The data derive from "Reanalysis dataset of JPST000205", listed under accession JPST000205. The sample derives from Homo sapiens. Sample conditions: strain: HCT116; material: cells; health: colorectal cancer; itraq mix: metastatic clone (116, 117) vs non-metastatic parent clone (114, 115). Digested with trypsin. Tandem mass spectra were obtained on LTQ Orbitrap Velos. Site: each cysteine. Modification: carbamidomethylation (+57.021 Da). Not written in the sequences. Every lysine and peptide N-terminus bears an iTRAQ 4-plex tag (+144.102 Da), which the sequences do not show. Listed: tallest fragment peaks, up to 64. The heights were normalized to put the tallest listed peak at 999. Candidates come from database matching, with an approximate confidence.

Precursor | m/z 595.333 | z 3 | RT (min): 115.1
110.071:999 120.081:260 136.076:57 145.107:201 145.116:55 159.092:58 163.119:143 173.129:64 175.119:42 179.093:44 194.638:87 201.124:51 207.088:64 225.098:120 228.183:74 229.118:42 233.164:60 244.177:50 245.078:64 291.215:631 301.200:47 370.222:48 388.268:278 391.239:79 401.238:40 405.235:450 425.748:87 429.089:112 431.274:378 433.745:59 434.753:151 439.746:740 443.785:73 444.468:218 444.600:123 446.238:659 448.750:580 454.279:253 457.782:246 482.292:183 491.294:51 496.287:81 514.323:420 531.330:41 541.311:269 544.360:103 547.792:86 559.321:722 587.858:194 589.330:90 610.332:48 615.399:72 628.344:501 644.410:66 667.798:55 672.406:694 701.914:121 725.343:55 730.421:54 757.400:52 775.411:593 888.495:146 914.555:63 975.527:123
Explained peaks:
- 291.215: y1 +K
- 454.279: y2 +Y
- 541.311: y3 +S
- 628.344: y4 +S
- 775.411: y5 +F
- 888.495: y6 +I
- 975.527: y7 +S
- 244.177: b1 +V
- 446.238: b3 +SD
- 559.321: b4 +I
- 672.406: b5 +L
- 405.235: b6²⁺ +H
- 448.750: b7²⁺ +S
- 610.332: y4-H2O
- 757.400: y5-H2O
- 547.792: y8-H2O²⁺
- 439.746: b7-H2O²⁺
- 496.287: b8-H2O²⁺
- 531.330: a4
- 644.410: a5
- 589.330: p-H2O³⁺
- 173.129: int(SI-CO)
- 201.124: int(SI)
- 207.088: int(HS-H2O)
- 225.098: int(HS)
- 229.118: int(DI)
- 110.071: imm H
- 120.081: imm F
- 136.076: imm Y
Candidate: VSDILHSIFSSYK
Match confidence: 0.99
Other candidates: none close
Modifications: only the fixed ones
Intensity explained: 67%
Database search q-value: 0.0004
Species: Homo sapiens
Precursor neutral mass: 1782.977 Da